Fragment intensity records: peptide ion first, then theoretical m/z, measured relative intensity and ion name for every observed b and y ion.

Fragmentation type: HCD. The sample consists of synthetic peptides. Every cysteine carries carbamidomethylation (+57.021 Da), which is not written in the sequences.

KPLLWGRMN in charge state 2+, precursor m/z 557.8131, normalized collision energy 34
| 133.061 | 999 | "y1"
| 226.155 | 191 | "b2"
| 339.239 | 172 | "b3"
| 452.323 | 125 | "b4"
| 477.224 | 219 | "y4"
| 493.766 | 288 | "y8^2"
| 663.303 | 583 | "y5"
| 776.387 | 591 | "y6"
| 889.471 | 469 | "y7"
| 986.524 | 818 | "y8"

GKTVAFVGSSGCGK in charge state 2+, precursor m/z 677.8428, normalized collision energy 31
| 147.113 | 599 | "y1"
| 186.124 | 586 | "b2"
| 204.134 | 89 | "y2"
| 287.171 | 162 | "b3"
| 364.165 | 74 | "y3"
| 386.240 | 224 | "b4"
| 421.186 | 130 | "y4"
| 457.277 | 119 | "b5"
| 508.218 | 158 | "y5"
| 595.250 | 166 | "y6"
| 604.345 | 136 | "b6"
| 649.332 | 55 | "y13^2"
| 652.272 | 922 | "y7"
| 703.414 | 107 | "b7"
| 751.340 | 583 | "y8"
| 898.409 | 774 | "y9"
| 969.446 | 999 | "y10"
| 1068.514 | 431 | "y11"
| 1151.551 | 111 | "b12"
| 1169.562 | 448 | "y12"
| 1208.573 | 53 | "b13"

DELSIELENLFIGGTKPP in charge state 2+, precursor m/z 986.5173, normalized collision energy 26
| 116.071 | 33 | "y1"
| 213.123 | 999 | "y2"
| 245.077 | 144 | "b2"
| 341.218 | 105 | "y3"
| 358.161 | 105 | "b3"
| 442.266 | 15 | "y4"
| 445.193 | 103 | "b4"
| 499.287 | 49 | "y5"
| 556.309 | 223 | "y6"
| 558.277 | 31 | "b5"
| 669.393 | 98 | "y7"
| 687.320 | 75 | "b6"
| 800.404 | 44 | "b7"
| 816.461 | 129 | "y8"
| 929.446 | 31 | "b8"
| 929.545 | 36 | "y9"
| 1043.489 | 33 | "b9"
| 1043.588 | 99 | "y10"
| 1156.573 | 172 | "b10"
| 1172.631 | 140 | "y11"
| 1285.715 | 109 | "y12"
| 1303.642 | 88 | "b11"
| 1414.758 | 249 | "y13"
| 1416.726 | 62 | "b12"
| 1473.747 | 17 | "b13"
| 1527.842 | 57 | "y14"
| 1530.769 | 10 | "b14"
| 1614.874 | 57 | "y15"
| 1631.816 | 33 | "b15"
| 1759.911 | 18 | "b16"

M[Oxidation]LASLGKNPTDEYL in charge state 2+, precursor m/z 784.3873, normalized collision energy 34
| 132.102 | 93 | "y1"
| 261.127 | 999 | "b2"
| 295.165 | 345 | "y2"
| 332.164 | 725 | "b3"
| 416.223 | 6 | "b8^2"
| 419.196 | 141 | "b4"
| 424.208 | 5 | "y3"
| 464.750 | 6 | "b9^2"
| 515.273 | 22 | "b10^2"
| 532.280 | 42 | "b5"
| 572.787 | 35 | "b11^2"
| 589.301 | 20 | "b6"
| 637.308 | 22 | "b12^2"
| 640.282 | 11 | "y5"
| 717.396 | 31 | "b7"
| 737.335 | 189 | "y6"
| 831.439 | 99 | "b8"
| 851.378 | 36 | "y7"
| 979.473 | 27 | "y8"
| 1029.540 | 16 | "b10"
| 1036.495 | 94 | "y9"
| 1144.567 | 27 | "b11"
| 1149.579 | 39 | "y10"
| 1236.611 | 61 | "y11"
| 1273.609 | 56 | "b12"
| 1307.648 | 47 | "y12"

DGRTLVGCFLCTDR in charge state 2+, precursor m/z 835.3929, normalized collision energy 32
| 175.119 | 350 | "y1"
| 290.146 | 21 | "y2"
| 329.157 | 74 | "b3"
| 391.194 | 26 | "y3"
| 430.204 | 26 | "b4"
| 430.208 | 26 | "b8^2"
| 543.289 | 18 | "b5"
| 551.224 | 21 | "y4"
| 642.357 | 42 | "b6"
| 664.308 | 17 | "y5"
| 749.369 | 18 | "y12^2"
| 777.879 | 999 | "y13^2"
| 811.377 | 23 | "y6"
| 859.409 | 33 | "b8"
| 1006.477 | 33 | "b9"
| 1028.429 | 174 | "y8"
| 1119.562 | 50 | "b10"
| 1127.497 | 75 | "y9"
| 1240.581 | 34 | "y10"
| 1341.629 | 59 | "y11"
| 1495.667 | 52 | "b13"

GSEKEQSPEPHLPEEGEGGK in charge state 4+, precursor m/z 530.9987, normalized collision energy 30
| 145.061 | 203 | "b2"
| 147.113 | 219 | "y1"
| 204.134 | 86 | "y2"
| 261.156 | 109 | "y3"
| 330.153 | 43 | "b6^2"
| 373.669 | 133 | "b7^2"
| 401.682 | 371 | "y8^2"
| 459.221 | 351 | "y13^3"
| 488.232 | 54 | "y14^3"
| 526.754 | 249 | "y10^2"
| 575.280 | 999 | "y11^2"
| 603.773 | 125 | "b11^2"
| 616.630 | 83 | "y17^3"
| 639.802 | 109 | "y12^2"
| 659.299 | 276 | "b6"
| 659.645 | 126 | "y18^3"
| 660.315 | 195 | "b12^2"
| 688.328 | 759 | "y13^2"
| 731.844 | 192 | "y14^2"
| 746.332 | 136 | "b7"
| 802.358 | 693 | "y8"
| 860.395 | 74 | "y16^2"
| 915.442 | 198 | "y9"

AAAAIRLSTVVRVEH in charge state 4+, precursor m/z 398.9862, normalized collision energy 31
| 143.081 | 319 | "b2"
| 156.077 | 746 | "y1"
| 214.119 | 42 | "b3"
| 270.648 | 30 | "y4^2"
| 285.119 | 49 | "y2"
| 320.182 | 34 | "y5^2"
| 369.716 | 27 | "y6^2"
| 384.188 | 22 | "y3"
| 436.930 | 67 | "y11^3"
| 460.609 | 278 | "y12^3"
| 463.756 | 13 | "y8^2"
| 484.288 | 999 | "y13^3"
| 507.967 | 327 | "y14^3"
| 520.298 | 26 | "y9^2"
| 540.289 | 391 | "y4"
| 598.349 | 38 | "y10^2"
| 639.357 | 165 | "y5"
| 654.891 | 117 | "y11^2"
| 690.410 | 353 | "y12^2"
| 725.928 | 162 | "y13^2"
| 738.426 | 70 | "y6"
| 839.473 | 33 | "y7"
| 926.505 | 23 | "y8"

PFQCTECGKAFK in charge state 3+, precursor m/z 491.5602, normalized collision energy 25
| 147.113 | 147 | "y1"
| 245.128 | 293 | "b2"
| 247.160 | 6 | "y4^2"
| 275.671 | 27 | "y5^2"
| 294.181 | 76 | "y2"
| 355.686 | 195 | "y6^2"
| 365.218 | 91 | "y3"
| 373.187 | 172 | "b3"
| 420.208 | 33 | "y7^2"
| 470.731 | 75 | "y8^2"
| 493.313 | 34 | "y4"
| 533.218 | 92 | "b4"
| 550.335 | 226 | "y5"
| 550.747 | 344 | "y9^2"
| 554.731 | 9 | "b9^2"
| 590.250 | 126 | "b10^2"
| 614.776 | 707 | "y10^2"
| 634.265 | 81 | "b5"
| 663.784 | 88 | "b11^2"
| 688.310 | 999 | "y11^2"
| 710.365 | 437 | "y6"
| 763.308 | 109 | "b6"
| 839.408 | 140 | "y7"
| 923.339 | 18 | "b7"
| 940.456 | 83 | "y8"
| 980.360 | 16 | "b8"
| 1100.486 | 107 | "y9"
| 1108.455 | 10 | "b9"

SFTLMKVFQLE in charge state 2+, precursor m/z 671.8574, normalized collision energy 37
| 148.060 | 855 | "y1"
| 235.108 | 999 | "b2"
| 261.145 | 766 | "y2"
| 336.155 | 736 | "b3"
| 449.239 | 201 | "b4"
| 477.760 | 24 | "b8^2"
| 504.283 | 77 | "y8^2"
| 536.271 | 72 | "y4"
| 580.280 | 111 | "b5"
| 635.340 | 67 | "y5"
| 708.375 | 52 | "b6"
| 763.435 | 172 | "y6"
| 807.443 | 317 | "b7"
| 894.475 | 196 | "y7"
| 954.512 | 118 | "b8"
| 1007.559 | 50 | "y8"
| 1082.570 | 41 | "b9"
| 1108.607 | 46 | "y9"

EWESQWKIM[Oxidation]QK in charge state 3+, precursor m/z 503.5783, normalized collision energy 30
| 147.113 | 67 | "y1"
| 275.171 | 39 | "y2"
| 316.129 | 14 | "b2"
| 332.197 | 59 | "y5^2"
| 422.207 | 119 | "y3"
| 425.236 | 205 | "y6^2"
| 489.266 | 91 | "y7^2"
| 532.781 | 999 | "y8^2"
| 535.291 | 204 | "y4"
| 597.303 | 823 | "y9^2"
| 663.386 | 159 | "y5"
| 690.342 | 62 | "y10^2"
| 849.465 | 240 | "y6"
| 977.524 | 15 | "y7"
| 1064.556 | 10 | "y8"

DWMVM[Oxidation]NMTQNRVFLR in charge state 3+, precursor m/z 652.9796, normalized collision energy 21
| 175.119 | 19 | "y1"
| 302.114 | 432 | "b2"
| 402.746 | 19 | "y6^2"
| 433.154 | 213 | "b3"
| 466.775 | 31 | "y7^2"
| 517.299 | 87 | "y8^2"
| 532.222 | 64 | "b4"
| 582.819 | 39 | "y9^2"
| 639.840 | 108 | "y10^2"
| 713.358 | 548 | "y11^2"
| 762.892 | 742 | "y12^2"
| 828.413 | 999 | "y13^2"